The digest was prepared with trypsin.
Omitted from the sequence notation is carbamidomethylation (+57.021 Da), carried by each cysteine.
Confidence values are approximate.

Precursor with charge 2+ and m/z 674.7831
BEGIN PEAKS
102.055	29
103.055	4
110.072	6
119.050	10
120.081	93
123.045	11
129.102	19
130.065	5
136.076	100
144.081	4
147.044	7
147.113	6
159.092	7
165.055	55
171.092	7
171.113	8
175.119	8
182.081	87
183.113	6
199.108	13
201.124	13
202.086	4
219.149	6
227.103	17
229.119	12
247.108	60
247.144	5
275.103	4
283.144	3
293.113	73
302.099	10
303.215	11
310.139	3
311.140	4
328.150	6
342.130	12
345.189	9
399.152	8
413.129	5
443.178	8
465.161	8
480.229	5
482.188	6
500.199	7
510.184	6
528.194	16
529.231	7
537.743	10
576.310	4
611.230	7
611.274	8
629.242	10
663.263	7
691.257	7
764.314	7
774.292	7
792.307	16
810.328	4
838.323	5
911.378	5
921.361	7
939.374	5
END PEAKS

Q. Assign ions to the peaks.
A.
102.055  Imm-E
120.081  Imm-F
136.076  Imm-Y
171.113  a2
182.081  y1
199.108  b2
201.124  VE-CO internal
219.149  FV-CO internal
227.103  PE internal
229.119  VE internal
247.144  FV internal
283.144  YF-CO internal
293.113  y2-H2O
302.099  EDG internal
310.139  b3-H2O
311.140  YF internal
328.150  b3
342.130  PED internal
399.152  PEDG internal
443.178  b4
465.161  DGEY internal
482.188  b5-H2O
500.199  b5
528.194  PEDGE internal
611.230  b6-H2O
629.242  b6
691.257  PEDGEY internal
764.314  a7
774.292  b7-H2O
792.307  b7
911.378  a8
921.361  b8-H2O
939.374  b8

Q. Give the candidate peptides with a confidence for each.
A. TPEDGEYFVEY
Certainty: 0.99